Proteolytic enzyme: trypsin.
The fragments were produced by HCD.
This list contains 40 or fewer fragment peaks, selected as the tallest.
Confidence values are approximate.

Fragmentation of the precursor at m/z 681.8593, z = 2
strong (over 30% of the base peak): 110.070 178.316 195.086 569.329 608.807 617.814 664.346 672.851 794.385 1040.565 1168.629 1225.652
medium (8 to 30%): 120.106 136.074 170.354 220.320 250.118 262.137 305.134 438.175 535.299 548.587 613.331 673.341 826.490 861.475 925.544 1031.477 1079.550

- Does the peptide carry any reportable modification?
  No modification to report.

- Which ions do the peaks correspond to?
    262.137 y2
  569.329 y5
  826.490 y7
  925.544 y8
  1040.565 y9
  1168.629 y10
  1225.652 y11
  613.331 y11 2+
  195.086 b2
  438.175 b4
  794.385 b7
  608.807 b11 2+
  305.134 b3-H2O
  672.851 precursor-H2O 2+
  673.341 precursor-NH3 2+
  110.070 immonium H

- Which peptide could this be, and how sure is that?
  HGQDVTRPPLDK
Probability: 0.99

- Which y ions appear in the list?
  y2, y5, y7, y8, y9, y10 and y11.